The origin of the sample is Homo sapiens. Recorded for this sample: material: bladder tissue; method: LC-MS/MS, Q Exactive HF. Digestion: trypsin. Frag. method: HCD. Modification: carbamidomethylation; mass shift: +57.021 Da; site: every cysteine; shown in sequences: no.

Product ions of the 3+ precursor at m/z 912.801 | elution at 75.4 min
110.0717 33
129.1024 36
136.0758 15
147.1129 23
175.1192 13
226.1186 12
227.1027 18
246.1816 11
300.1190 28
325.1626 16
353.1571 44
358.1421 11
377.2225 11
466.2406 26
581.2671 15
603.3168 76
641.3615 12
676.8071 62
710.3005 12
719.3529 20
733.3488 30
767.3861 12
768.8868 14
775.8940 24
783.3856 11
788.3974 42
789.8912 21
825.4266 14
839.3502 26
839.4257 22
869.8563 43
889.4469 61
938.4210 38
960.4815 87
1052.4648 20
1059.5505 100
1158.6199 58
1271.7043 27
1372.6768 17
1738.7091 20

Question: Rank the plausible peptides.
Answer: [Carbamyl]-TAHLDEEVNKGDILVVATGQPEMVK (firm)

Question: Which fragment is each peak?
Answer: Imm-H (110.07), y1-H2O (129.10), y1 (147.11), internal QP (226.12), internal PE (227.10), y2 (246.18), a3 (325.16), b3 (353.16), internal PEM (358.14), y3 (377.22), b4 (466.24), b5 (581.27), y5 (603.32), b12++ (676.81), b13++ (733.35), y7 (788.40), b14++ (789.89), b7 (839.35), b15++ (839.43), y8 (889.45), b8 (938.42), y9 (960.48), b9 (1052.46), y10 (1059.55), y11 (1158.62), y12 (1271.70)

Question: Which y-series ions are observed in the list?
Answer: y1, y2, y3, y5, y7, y8, y9, y10, y11 and y12.

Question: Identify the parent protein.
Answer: C-1-tetrahydrofolate synthase, cytoplasmic (MTHFD1, P11586), residues 199 to 223.

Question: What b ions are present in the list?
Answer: b3, b4, b5, b7, b8, b9, b12, b13, b14 and b15.